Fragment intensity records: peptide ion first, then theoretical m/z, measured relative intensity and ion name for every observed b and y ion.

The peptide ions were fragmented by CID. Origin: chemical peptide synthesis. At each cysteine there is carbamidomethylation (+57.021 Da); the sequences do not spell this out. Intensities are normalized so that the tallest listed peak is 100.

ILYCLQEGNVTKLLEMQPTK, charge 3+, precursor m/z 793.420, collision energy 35
227.175	6	b2
248.160	2	y2
302.660	1	y5²⁺
345.213	24	y3
367.181	1	y6²⁺
390.239	12	b3
423.723	1	y7²⁺
473.272	9	y4
480.265	2	y8²⁺
544.313	14	y9²⁺
550.269	12	b4
594.836	11	y10²⁺
604.312	26	y5
644.371	13	y11²⁺
663.353	20	b5
701.392	19	y12²⁺
710.369	30	b12²⁺
729.903	29	y13²⁺
733.355	62	y6
766.911	34	b13²⁺
823.453	21	b14²⁺
846.439	37	y7
858.453	86	y15²⁺
887.974	25	b15²⁺
914.995	100	y16²⁺
920.455	11	b7
953.494	14	b16²⁺
959.523	27	y8
977.476	7	b8
1087.618	3	y9
1091.519	5	b9
1133.084	29	y19²⁺
1188.666	2	y10
1190.587	11	b10
1287.734	1	y11
1291.635	11	b11
1401.777	1	y12
1419.730	2	b12
1458.798	1	y13
1532.814	1	b13
1645.898	2	b14
1774.941	1	b15
1905.981	1	b16

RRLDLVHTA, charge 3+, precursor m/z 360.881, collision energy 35
157.108	1	b2²⁺
191.103	22	y2
213.650	1	b3²⁺
270.661	1	y5²⁺
271.164	46	b4²⁺
313.210	1	b2
327.706	4	b5²⁺
328.162	4	y3
328.174	4	y6²⁺
377.240	8	b6²⁺
384.716	1	y7²⁺
427.230	1	y4
445.770	100	b7²⁺
496.293	5	b8²⁺
540.314	7	y5
541.320	3	b4
654.405	1	b5
655.341	1	y6
753.473	1	b6

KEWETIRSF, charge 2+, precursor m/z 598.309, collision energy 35
253.118	3	y2
258.145	7	b2
261.655	1	y4²⁺
287.137	1	b4²⁺
312.179	1	y5²⁺
376.701	1	y6²⁺
394.203	1	b6²⁺
409.219	17	y3
444.224	5	b3
469.740	1	y7²⁺
472.253	19	b7²⁺
515.769	6	b8²⁺
522.303	13	y4
534.261	1	y8²⁺
573.267	7	b4
623.351	44	y5
674.314	2	b5
752.394	36	y6
787.398	5	b6
938.473	100	y7
943.500	2	b7
1030.532	1	b8
1067.516	73	y8

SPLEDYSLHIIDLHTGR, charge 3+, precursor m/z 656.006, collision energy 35
185.092	1	b2
232.140	1	y2
235.627	1	y4²⁺
298.176	8	b3
333.188	6	y3
349.683	2	y6²⁺
427.219	10	b4
470.247	14	y4
521.746	21	b9²⁺
542.246	11	b5
583.331	24	y5
587.838	3	y10²⁺
631.354	10	y11²⁺
634.830	3	b11²⁺
692.343	7	b12²⁺
698.358	25	y6
705.309	4	b6
712.886	21	y12²⁺
748.885	2	b13²⁺
770.399	47	y13²⁺
792.341	2	b7
811.442	39	y7
817.415	8	b14²⁺
834.921	54	y14²⁺
867.938	1	b15²⁺
891.463	100	y15²⁺
896.449	3	b16²⁺
905.425	5	b8
924.526	17	y8
939.989	3	y16²⁺
1042.484	5	b9
1061.585	5	y9
1155.568	2	b10
1174.669	1	y10
1261.701	1	y11
1268.652	1	b11
1383.679	3	b12
1424.765	1	y12
1496.763	1	b13
1539.791	1	y13

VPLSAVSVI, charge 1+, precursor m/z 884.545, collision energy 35
310.213	2	b3
318.202	1	y3
397.245	3	b4
417.271	1	y4
468.282	66	b5
488.308	1	y5
567.350	49	b6
575.340	2	y6
654.382	40	b7
688.424	1	y7
753.451	100	b8
785.477	3	y8

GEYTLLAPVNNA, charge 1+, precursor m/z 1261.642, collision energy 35
417.209	1	y4
451.182	1	b4
514.262	100	y5
564.266	1	b5
585.299	37	y6
677.350	3	b6
698.383	9	y7
748.388	27	b7
811.467	4	y8
845.440	4	b8
912.515	3	y9
944.509	13	b9
1058.552	9	b10
1075.578	4	y10
1172.595	22	b11
1204.621	1	y11

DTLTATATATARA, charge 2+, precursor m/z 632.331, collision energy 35
217.082	1	b2
246.156	3	y2
317.193	5	y3
330.166	2	b3
331.185	1	y7²⁺
417.227	1	y9²⁺
418.241	15	y4
431.214	6	b4
489.278	10	y5
502.251	6	b5
524.293	5	y11²⁺
574.817	6	y12²⁺
587.807	100	b12²⁺
590.326	17	y6
603.298	11	b6
661.363	11	y7
674.336	8	b7
762.410	17	y8
775.383	7	b8
833.448	9	y9
846.420	6	b9
934.495	7	y10
947.468	4	b10
1018.505	2	b11
1047.579	1	y11
1174.606	1	b12

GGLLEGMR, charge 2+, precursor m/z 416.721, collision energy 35
175.119	15	y1
228.134	33	b3
303.157	5	y5²⁺
306.159	6	y2
341.218	48	b4
359.699	23	y6²⁺
363.181	70	y3
470.261	41	b5
492.223	100	y4
527.282	4	b6
605.308	60	y5
658.323	6	b7
718.392	3	y6

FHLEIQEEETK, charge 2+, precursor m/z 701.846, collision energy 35
248.160	4	y2
285.135	43	b2
377.203	2	y3
382.177	1	y6²⁺
384.706	1	b6²⁺
398.219	24	b3
438.719	1	y7²⁺
449.227	1	b7²⁺
503.240	1	y8²⁺
506.246	6	y4
513.748	1	b8²⁺
527.261	11	b4
559.782	1	y9²⁺
578.269	1	b9²⁺
628.312	27	y10²⁺
628.793	7	b10²⁺
635.288	7	y5
640.345	11	b5
763.347	14	y6
768.404	6	b6
876.431	23	y7
897.446	6	b7
1005.474	47	y8
1026.489	6	b8
1118.558	100	y9
1155.532	12	b9
1255.616	1	y10
1256.579	3	b10

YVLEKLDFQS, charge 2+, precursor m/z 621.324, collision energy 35
234.108	5	y2
263.139	41	b2
317.184	1	b5²⁺
369.195	1	y6²⁺
376.223	9	b3
381.177	7	y3
490.258	12	y8²⁺
496.204	5	y4
505.266	15	b4
568.803	95	b9²⁺
609.288	4	y5
633.361	10	b5
737.383	16	y6
746.445	16	b6
861.472	23	b7
866.425	24	y7
979.509	100	y8
1008.540	22	b8
1078.578	1	y9
1136.599	2	b9

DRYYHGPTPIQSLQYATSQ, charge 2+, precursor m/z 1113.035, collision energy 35
335.156	1	y3
406.193	1	y4
435.199	2	b3
544.251	1	b9²⁺
569.257	5	y5
598.262	12	b4
600.793	1	b10²⁺
664.823	4	b11²⁺
697.315	4	y6
708.339	6	b12²⁺
735.321	74	b5
764.881	6	b13²⁺
792.342	18	b6
810.399	3	y7
828.910	54	b14²⁺
889.395	3	b7
897.431	3	y8
910.442	49	b15²⁺
945.960	100	b16²⁺
977.471	1	y17²⁺
990.443	32	b8
996.484	33	b17²⁺
1025.490	10	y9
1040.000	27	b18²⁺
1055.521	62	y18²⁺
1087.496	3	b9
1138.574	2	y10
1200.580	34	b10
1235.627	13	y11
1328.638	28	b11
1336.674	1	y12
1415.670	5	b12
1433.727	7	y13
1490.749	45	y14
1528.754	24	b13
1627.807	15	y15
1656.813	24	b14
1790.871	3	y16
1819.876	5	b15
1890.913	3	b16
1953.934	3	y17
1991.961	1	b17

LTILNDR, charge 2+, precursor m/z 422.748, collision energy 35
175.119	2	y1
215.139	34	b2
259.140	1	y4²⁺
290.146	2	y2
315.682	18	y5²⁺
328.223	6	b3
366.206	3	y6²⁺
404.189	28	y3
441.307	7	b4
517.273	49	y4
555.350	1	b5
630.357	100	y5
670.377	1	b6
731.405	8	y6

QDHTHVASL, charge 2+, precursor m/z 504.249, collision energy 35
219.134	67	y2
244.093	4	b2
263.653	1	y5²⁺
290.171	25	y3
310.133	1	b5²⁺
314.177	1	y6²⁺
359.667	11	b6²⁺
381.152	9	b3
382.706	29	y7²⁺
389.239	13	y4
395.186	56	b7²⁺
438.702	100	b8²⁺
440.220	4	y8²⁺
482.199	3	b4
526.298	14	y5
619.258	15	b5
627.346	13	y6
718.327	33	b6
764.405	24	y7
789.364	40	b7
876.396	2	b8
879.432	1	y8